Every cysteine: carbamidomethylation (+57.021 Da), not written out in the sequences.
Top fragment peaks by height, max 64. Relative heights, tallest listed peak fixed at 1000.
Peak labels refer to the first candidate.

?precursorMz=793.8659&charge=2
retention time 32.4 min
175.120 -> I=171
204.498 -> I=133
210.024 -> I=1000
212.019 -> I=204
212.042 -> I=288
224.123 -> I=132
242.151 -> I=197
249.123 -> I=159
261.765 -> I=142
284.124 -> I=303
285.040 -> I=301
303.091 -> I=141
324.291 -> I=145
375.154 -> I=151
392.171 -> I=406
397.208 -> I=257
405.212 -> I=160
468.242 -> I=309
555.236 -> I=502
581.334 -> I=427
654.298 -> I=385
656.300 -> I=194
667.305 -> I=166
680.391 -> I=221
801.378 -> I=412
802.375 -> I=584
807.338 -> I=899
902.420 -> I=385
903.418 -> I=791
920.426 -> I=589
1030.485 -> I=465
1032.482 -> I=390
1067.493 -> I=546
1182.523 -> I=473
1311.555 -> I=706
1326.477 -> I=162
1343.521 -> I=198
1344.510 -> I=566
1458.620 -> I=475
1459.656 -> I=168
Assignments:
175.120,y1
807.338,y7
920.426,y8
1067.493,y9
1182.523,y10
1311.555,y11
1458.620,y12
405.212,b3
667.305,b5
902.420,y8-H2O
Peptide candidates:
  KFEDFLGSMENNR | 99%
PTMs: none | Chemical formula: C68H103N19O23S | Error: -1.4 ppm | Intensity explained: 32% | Bond coverage: 7 of 12 | Observed mass: 1585.717 Da | Residues the ladder does not order: G7-N12

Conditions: The study asks how the CCCH zinc finger protein MD3 controls male gametocyte development in Plasmodium falciparum. Proximity labelling (BioID) of MD3 in gametocytes, followed by mass spectrometry of the biotinylated proteins, was used to map its interaction network. Recorded for this sample: organism: Plasmodium falciparum. Proteins were proteolysed with trypsin. The method of fragmentation was HCD.